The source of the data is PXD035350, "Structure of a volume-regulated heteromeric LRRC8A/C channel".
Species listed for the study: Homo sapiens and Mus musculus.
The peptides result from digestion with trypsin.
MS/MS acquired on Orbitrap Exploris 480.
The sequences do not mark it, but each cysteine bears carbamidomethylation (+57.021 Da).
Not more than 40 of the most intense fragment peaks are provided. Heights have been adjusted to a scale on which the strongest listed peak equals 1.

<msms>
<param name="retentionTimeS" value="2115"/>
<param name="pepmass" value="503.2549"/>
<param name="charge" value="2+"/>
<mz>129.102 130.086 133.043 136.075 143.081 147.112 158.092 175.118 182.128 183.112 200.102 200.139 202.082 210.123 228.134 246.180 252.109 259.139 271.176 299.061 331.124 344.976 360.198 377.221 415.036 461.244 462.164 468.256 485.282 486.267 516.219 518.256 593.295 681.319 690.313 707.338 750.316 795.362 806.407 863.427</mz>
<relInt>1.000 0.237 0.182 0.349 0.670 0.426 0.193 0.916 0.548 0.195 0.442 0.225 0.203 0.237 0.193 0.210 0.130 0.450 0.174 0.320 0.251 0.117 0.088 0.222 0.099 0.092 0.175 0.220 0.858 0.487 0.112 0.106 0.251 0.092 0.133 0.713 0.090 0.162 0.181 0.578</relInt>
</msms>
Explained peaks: y(1)-H2O 129.102, y(1)-NH3 130.086, b(2) 143.081, y(1) 147.112, b(3) 200.102, internal-AGV 228.134, y(2) 246.180, internal-NSE 331.124, y(3)-NH3 360.198, y(3) 377.221, internal-NSEM 462.164, y(5) 593.295, y(6)-NH3 690.313, y(6) 707.338, y(7) 806.407, y(8) 863.427
Peptide call: AAGVNSEMVK [confident]
Formula: C41H72N12O15S
Calculated monoisotopic mass: 1004.4961 Da
Matched intensity: 47%
Bond coverage: 7 of 9
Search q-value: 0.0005
Source protein: WD repeat-containing protein 82 (WDR82, Q6UXN9)
Organism: Homo sapiens
Precursor neutral mass: 1004.495 Da
Termini: one end was not made by the enzyme
Stretches of unproven order: S6-E7